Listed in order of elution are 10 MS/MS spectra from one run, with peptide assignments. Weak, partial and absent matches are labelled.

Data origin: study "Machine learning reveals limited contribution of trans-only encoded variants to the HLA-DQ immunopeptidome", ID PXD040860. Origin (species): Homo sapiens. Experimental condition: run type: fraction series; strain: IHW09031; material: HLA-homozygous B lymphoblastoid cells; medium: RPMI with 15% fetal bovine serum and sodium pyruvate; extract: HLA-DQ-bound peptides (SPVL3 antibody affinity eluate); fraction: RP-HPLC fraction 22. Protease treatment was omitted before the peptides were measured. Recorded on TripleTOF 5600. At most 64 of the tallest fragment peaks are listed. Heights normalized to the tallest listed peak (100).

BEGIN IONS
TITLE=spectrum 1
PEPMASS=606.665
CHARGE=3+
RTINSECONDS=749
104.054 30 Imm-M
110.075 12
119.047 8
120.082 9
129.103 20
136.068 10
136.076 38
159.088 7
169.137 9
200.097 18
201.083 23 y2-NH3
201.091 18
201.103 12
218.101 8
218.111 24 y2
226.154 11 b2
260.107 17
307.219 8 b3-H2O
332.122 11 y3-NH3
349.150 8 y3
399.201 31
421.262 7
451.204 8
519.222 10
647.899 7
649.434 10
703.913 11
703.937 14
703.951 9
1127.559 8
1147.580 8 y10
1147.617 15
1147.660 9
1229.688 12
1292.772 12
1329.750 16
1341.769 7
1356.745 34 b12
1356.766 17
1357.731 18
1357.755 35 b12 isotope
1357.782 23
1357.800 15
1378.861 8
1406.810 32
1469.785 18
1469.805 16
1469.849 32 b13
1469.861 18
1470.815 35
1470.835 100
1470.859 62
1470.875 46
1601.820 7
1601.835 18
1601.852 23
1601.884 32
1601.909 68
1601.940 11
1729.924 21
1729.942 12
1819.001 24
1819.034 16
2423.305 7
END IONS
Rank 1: KPVSKMRM[Oxidation]ATPLLMQA
Assignment confidence: favoured, 70%
Other contenders: KPVSKM[Oxidation]RMATPLLMQA [outside chance, 20%]
The fragments leave the site open.
Protein's organism: Homo sapiens

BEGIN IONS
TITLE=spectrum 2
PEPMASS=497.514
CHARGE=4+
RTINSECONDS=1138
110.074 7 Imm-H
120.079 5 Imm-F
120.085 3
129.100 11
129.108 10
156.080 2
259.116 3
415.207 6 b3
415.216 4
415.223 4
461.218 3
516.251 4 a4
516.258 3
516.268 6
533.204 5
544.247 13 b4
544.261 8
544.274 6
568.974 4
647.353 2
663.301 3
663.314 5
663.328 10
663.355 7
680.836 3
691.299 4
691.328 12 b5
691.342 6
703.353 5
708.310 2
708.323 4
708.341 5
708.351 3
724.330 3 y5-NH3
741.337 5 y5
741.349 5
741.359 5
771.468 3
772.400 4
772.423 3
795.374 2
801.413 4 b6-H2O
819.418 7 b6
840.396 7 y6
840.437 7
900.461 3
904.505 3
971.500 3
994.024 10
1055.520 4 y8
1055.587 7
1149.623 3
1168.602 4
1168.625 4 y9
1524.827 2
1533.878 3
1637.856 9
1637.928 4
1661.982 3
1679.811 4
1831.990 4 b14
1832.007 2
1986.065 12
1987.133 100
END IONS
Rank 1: [Gln->pyro-Glu]-QFREFKLSKVWRDQH
Assignment confidence: secure, 99%
Other contenders: none
Molecular formula: C92H135N27O23; Intensity explained: 20%; Protein's organism: Homo sapiens

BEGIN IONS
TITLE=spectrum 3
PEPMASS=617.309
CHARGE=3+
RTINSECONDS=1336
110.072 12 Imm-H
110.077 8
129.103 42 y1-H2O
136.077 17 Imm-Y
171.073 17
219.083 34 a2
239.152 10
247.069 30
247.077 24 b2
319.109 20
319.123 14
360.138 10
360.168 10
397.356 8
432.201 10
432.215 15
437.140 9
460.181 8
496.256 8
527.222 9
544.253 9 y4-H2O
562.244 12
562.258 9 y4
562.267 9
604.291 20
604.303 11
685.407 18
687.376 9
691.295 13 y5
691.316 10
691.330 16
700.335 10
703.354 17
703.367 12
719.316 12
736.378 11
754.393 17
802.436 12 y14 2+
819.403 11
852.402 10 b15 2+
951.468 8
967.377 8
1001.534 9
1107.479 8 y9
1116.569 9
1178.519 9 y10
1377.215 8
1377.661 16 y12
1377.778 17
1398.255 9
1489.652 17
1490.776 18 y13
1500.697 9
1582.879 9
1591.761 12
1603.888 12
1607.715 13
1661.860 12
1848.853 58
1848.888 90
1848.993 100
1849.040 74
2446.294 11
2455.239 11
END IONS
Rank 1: DMLIKAATSDLEHYDK
Assignment confidence: secure, 99%
Other contenders: none
Molecular formula: C80H128N20O28S; Intensity explained: 21%; Protein's organism: Homo sapiens

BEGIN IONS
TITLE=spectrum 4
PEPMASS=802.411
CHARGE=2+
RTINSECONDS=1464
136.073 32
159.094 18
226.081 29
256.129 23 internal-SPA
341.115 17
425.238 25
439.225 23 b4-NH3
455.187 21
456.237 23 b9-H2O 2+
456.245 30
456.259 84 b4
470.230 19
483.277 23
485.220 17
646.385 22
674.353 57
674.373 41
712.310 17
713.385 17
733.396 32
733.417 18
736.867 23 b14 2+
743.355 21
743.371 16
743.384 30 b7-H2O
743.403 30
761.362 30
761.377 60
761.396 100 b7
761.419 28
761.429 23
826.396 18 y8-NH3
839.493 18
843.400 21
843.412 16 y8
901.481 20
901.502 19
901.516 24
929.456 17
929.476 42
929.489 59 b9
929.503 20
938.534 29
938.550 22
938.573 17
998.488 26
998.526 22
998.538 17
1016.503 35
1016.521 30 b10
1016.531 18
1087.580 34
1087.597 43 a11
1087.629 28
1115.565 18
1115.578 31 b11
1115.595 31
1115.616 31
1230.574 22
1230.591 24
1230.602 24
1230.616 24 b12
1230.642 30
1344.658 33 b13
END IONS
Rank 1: RIADAFSPASVDNQL
Assignment confidence: secure, 99%
Other contenders: none
Molecular formula: C69H110N20O24; Intensity explained: 31%; Protein's organism: Homo sapiens

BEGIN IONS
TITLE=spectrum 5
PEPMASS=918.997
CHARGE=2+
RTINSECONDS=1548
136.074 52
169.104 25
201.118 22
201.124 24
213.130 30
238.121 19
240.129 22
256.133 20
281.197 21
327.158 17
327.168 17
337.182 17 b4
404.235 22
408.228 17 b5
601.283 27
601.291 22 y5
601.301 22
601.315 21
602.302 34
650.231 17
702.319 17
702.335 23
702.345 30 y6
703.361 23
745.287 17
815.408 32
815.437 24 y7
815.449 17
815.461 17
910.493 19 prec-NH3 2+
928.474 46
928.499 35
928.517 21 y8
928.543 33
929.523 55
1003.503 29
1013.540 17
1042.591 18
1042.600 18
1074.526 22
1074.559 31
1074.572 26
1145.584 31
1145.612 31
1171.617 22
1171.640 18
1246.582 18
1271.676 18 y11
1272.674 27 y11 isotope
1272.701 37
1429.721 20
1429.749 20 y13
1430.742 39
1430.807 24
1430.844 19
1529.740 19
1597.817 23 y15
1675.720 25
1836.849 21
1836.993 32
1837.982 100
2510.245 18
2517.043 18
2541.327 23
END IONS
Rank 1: APAPASATEILLTPAREE
Assignment confidence: probable, 90%
Other contenders: none
Molecular formula: C80H133N21O28; Intensity explained: 15%; Protein's organism: Homo sapiens

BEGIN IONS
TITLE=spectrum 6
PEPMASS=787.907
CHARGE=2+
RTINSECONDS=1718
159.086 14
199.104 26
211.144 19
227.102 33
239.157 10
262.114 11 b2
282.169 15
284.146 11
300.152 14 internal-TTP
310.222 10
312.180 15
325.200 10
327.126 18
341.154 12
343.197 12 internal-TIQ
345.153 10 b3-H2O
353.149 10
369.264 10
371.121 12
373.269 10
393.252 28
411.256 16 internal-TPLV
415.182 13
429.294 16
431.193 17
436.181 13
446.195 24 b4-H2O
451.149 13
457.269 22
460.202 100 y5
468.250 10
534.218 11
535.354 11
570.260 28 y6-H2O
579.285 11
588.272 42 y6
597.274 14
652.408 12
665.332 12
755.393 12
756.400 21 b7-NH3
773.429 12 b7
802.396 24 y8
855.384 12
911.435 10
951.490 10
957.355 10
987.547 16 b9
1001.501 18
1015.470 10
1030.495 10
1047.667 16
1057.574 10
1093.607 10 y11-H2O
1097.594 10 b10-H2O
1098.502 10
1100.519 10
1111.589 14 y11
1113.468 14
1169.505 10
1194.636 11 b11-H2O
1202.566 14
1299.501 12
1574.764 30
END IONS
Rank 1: FNTTPLVTIQPEGGT
Assignment confidence: probable, 90%
Other contenders: none
Molecular formula: C70H111N17O24; Intensity explained: 36%; Protein's organism: Homo sapiens

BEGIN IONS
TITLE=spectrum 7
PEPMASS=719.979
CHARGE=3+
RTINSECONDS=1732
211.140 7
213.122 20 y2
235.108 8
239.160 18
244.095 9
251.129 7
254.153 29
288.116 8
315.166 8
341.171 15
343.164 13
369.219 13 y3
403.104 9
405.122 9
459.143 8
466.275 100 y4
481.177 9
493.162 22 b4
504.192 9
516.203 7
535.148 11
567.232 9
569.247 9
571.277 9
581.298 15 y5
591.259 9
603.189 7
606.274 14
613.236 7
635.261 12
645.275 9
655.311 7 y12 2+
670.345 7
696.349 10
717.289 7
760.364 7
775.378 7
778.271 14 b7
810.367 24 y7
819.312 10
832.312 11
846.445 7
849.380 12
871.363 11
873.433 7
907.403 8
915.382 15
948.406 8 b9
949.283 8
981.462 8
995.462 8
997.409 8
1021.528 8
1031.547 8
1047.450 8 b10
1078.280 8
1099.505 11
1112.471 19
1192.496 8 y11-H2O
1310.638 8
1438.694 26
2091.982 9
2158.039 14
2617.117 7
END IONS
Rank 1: DDFDLGDAVVDGENDDPRPP
Assignment confidence: probable, 90%
Other contenders: none
Molecular formula: C90H132N24O38; Intensity explained: 31%; Protein's organism: Homo sapiens

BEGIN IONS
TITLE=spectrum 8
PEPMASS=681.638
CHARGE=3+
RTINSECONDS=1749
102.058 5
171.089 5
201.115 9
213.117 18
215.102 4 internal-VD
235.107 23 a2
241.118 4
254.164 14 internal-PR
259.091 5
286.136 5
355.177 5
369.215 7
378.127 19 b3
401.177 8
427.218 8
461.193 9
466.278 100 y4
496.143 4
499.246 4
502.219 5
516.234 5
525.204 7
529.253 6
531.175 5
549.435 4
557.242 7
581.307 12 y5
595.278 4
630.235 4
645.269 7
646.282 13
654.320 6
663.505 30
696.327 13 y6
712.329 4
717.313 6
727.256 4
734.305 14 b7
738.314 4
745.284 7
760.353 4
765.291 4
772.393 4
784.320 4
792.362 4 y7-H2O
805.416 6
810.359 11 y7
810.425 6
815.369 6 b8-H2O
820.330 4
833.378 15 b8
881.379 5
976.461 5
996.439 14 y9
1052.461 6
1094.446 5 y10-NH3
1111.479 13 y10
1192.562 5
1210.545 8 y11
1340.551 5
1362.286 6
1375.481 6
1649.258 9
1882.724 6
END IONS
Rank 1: DFDLGDAVVDGENDDPRPP
Assignment confidence: secure, 99%
Other contenders: none
Molecular formula: C86H127N23O35; Intensity explained: 47%; Protein's organism: Homo sapiens

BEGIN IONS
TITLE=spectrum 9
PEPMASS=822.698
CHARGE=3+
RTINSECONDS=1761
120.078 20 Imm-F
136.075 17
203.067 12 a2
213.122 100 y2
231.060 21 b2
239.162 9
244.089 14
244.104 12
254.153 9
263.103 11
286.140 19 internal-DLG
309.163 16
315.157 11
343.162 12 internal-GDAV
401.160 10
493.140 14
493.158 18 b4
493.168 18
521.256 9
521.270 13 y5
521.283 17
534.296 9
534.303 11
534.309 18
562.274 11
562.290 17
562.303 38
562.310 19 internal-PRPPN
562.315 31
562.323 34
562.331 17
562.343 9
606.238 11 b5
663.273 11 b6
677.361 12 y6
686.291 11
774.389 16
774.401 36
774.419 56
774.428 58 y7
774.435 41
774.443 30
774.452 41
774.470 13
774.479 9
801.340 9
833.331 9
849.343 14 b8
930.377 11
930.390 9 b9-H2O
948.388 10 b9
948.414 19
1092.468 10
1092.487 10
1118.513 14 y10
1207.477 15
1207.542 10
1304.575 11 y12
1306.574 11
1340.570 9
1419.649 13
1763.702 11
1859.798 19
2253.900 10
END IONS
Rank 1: DDFDLGDAVVDGENDDPRPPNPP
Assignment confidence: secure, 99%
Other contenders: none
Molecular formula: C104H152N28O42; Intensity explained: 33%; Protein's organism: Homo sapiens

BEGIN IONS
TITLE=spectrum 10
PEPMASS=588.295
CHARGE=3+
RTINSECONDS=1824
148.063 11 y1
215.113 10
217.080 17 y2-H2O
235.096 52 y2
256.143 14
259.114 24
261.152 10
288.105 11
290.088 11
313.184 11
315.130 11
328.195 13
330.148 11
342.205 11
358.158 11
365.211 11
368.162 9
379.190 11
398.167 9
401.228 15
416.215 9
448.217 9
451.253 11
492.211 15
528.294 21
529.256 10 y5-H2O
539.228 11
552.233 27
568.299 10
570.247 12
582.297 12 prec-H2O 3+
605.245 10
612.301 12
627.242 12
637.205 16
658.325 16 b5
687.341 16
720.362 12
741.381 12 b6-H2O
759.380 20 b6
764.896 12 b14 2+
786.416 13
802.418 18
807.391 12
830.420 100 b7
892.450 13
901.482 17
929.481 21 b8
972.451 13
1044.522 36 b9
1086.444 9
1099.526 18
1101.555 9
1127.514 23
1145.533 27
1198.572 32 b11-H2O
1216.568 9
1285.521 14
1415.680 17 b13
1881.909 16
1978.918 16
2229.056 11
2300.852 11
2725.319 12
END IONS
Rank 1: DLRSWTAVDTAAQISE
Assignment confidence: secure, 99%
Other contenders: none
Molecular formula: C75H119N21O28; Intensity explained: 36%; Protein's organism: Homo sapiens